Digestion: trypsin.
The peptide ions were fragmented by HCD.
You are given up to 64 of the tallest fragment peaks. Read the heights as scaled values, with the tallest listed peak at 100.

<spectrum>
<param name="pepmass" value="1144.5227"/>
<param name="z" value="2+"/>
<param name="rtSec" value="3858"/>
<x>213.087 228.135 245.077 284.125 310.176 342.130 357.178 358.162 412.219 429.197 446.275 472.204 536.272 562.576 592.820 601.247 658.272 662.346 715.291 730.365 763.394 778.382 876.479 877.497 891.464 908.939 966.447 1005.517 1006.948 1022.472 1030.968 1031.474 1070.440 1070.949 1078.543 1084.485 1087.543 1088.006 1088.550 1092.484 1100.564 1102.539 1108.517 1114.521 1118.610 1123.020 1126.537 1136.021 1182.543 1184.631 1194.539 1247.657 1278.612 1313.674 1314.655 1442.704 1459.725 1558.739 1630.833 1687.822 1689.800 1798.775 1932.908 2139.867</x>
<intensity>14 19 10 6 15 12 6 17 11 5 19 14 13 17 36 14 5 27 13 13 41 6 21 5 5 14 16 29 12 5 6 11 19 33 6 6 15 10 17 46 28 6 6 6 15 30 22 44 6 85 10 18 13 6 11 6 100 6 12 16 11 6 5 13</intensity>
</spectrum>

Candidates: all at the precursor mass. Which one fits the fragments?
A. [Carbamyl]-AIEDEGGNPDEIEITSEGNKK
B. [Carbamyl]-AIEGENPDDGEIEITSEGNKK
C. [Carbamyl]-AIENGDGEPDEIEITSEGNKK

Answer: A

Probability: 0.90
Fragment annotation: 446.275 -> y4, 662.346 -> y6 +SE, 763.394 -> y7 +T, 876.479 -> y8 +I, 1005.517 -> y9 +E, 1118.610 -> y10 +I, 1247.657 -> y11 +E, 1459.725 -> y13 +PD, 730.365 -> y13++, 1687.822 -> y16 +GGN, 908.939 -> y17++ +E, 966.447 -> y18++ +D, 1030.968 -> y19++ +E, 228.135 -> b2 +[Carbamyl]-AI, 357.178 -> b3 +E, 472.204 -> b4 +D, 601.247 -> b5 +E, 658.272 -> b6 +G, 715.291 -> b7 +G, 1442.704 -> y13-NH3, 778.382 -> y14-H2O++, 1136.021 -> prec-NH3++, 213.087 -> internal PD, 245.077 -> internal ED, 342.130 -> internal PDE, 358.162 -> internal IED, 1031.474 -> y19++ isotope